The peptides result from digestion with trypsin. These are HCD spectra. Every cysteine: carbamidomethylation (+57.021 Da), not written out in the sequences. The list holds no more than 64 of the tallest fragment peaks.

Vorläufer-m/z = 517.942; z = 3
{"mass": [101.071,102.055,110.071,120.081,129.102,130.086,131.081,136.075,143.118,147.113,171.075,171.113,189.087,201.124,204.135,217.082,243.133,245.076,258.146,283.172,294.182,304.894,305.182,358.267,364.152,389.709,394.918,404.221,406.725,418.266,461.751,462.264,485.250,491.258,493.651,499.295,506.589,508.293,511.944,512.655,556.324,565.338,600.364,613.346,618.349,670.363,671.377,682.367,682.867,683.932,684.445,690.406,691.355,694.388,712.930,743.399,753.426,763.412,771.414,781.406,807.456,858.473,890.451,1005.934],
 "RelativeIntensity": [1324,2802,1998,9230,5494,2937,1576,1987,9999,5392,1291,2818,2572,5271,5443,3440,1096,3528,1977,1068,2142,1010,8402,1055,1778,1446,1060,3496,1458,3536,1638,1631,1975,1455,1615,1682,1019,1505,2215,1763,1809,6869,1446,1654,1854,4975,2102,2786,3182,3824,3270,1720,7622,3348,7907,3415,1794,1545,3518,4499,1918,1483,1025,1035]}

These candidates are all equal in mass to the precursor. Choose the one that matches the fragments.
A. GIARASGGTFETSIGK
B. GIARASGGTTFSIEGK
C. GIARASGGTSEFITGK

GIARASGGTSEFITGK, listed as C. b and y ions with a match: 9 for A, 9 for B and 14 for C.

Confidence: 0.99
Peak assignments: 147.113 -> y1 | 204.135 -> y2 | 305.182 -> y3 | 418.266 -> y4 | 565.338 -> y5 | 283.172 -> y5++ | 694.388 -> y6 | 781.406 -> y7 | 691.355 -> y14++ | 171.113 -> b2 | 556.324 -> b6 | 613.346 -> b7 | 670.363 -> b8 | 771.414 -> b9 | 129.102 -> y1-H2O | 130.086 -> y1-NH3 | 201.124 -> y4-NH3++ | 763.412 -> y7-H2O | 485.250 -> b11-H2O++ | 143.118 -> a2 | 511.944 -> precursor-H2O+++ | 171.075 -> internal-TS-H2O | 189.087 -> internal-TS | 217.082 -> internal-SE | 364.152 -> internal-SEF | 102.055 -> E immonium | 120.081 -> F immonium